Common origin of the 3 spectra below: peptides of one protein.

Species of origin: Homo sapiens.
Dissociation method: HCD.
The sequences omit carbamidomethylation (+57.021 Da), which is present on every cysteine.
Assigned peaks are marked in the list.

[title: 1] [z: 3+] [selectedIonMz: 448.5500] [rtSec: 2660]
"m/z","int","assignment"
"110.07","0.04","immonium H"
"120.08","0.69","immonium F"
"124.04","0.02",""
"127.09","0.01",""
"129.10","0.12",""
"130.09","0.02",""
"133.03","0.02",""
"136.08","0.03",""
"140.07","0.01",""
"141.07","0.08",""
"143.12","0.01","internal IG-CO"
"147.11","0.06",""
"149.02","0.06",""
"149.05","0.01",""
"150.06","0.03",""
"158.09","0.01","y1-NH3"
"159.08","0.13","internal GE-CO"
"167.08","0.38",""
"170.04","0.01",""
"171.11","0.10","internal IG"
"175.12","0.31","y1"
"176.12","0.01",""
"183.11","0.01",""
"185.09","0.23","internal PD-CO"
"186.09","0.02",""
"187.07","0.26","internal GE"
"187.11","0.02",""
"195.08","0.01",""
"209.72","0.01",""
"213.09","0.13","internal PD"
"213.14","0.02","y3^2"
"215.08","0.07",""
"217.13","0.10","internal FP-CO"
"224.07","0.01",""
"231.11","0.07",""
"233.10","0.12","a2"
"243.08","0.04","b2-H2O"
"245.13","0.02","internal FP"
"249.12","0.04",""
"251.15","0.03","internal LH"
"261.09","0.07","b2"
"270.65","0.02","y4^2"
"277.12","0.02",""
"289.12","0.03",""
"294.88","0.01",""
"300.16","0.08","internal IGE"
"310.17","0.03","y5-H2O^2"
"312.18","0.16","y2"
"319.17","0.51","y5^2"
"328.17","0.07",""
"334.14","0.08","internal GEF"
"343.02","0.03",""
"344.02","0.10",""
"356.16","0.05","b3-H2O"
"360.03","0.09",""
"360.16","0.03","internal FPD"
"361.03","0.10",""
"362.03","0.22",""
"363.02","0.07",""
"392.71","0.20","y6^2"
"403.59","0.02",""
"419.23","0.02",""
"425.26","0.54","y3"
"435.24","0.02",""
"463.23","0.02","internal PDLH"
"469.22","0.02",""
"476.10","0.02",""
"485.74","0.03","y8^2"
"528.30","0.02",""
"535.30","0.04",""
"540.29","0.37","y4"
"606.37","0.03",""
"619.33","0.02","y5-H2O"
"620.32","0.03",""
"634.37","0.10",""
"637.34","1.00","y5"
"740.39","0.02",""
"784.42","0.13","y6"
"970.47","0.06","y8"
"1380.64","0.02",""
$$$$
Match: EMIGEFPDLHR (confidence 90%)

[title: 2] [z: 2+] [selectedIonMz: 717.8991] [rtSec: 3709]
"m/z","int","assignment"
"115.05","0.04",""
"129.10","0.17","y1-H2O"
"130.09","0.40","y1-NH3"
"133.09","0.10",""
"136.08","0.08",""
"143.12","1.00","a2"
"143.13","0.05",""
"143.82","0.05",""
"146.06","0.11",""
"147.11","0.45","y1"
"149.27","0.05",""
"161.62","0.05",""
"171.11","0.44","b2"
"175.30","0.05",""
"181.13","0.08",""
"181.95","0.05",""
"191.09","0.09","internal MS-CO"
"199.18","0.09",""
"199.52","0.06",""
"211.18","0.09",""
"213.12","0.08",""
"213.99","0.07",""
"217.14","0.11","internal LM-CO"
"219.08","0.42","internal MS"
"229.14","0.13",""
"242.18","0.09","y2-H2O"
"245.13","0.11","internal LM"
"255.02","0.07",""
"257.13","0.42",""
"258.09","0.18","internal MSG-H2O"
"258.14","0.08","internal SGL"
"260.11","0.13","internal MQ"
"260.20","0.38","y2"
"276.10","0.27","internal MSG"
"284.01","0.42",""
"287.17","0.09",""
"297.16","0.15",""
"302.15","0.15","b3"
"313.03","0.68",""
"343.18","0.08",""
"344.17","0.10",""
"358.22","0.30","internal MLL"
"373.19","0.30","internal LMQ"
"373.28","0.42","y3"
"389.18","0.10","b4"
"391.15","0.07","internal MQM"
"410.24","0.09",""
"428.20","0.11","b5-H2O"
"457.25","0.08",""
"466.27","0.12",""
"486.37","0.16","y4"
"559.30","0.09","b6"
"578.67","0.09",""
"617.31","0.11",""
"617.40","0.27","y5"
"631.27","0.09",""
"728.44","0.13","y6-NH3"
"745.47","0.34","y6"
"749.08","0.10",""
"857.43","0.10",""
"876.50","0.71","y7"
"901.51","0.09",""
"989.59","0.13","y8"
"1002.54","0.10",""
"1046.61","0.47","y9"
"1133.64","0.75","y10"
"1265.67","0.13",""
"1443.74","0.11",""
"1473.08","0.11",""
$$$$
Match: GLMSGLMQMLLLK (confidence 99%)

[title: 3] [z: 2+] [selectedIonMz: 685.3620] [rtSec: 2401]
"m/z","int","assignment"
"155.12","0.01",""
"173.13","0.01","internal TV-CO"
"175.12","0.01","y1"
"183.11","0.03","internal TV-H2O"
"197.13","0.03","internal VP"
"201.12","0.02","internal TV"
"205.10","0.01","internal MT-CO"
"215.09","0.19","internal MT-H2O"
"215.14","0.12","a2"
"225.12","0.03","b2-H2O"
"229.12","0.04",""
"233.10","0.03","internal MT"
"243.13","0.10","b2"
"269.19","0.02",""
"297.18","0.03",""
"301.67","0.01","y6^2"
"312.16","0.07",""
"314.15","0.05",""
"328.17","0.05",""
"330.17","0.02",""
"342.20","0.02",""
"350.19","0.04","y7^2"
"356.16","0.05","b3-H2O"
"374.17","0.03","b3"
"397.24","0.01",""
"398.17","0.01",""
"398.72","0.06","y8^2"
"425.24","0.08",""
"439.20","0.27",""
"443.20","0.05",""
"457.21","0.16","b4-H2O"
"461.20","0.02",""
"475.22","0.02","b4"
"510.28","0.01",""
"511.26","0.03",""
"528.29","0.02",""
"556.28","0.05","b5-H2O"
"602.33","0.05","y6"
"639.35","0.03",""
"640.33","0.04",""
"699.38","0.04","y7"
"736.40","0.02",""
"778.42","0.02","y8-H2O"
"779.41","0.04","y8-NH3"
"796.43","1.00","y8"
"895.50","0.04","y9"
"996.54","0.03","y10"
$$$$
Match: EIMTVPPPSVSGR (confidence 99%)

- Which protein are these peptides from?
  TraB domain-containing protein (TRABD, Q9H4I3).

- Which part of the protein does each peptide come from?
  GLMSGLMQMLLLK (142-154), EMIGEFPDLHR (243-253), EIMTVPPPSVSGR (316-328).

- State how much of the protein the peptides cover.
  Covered residues: 37/376 (10%).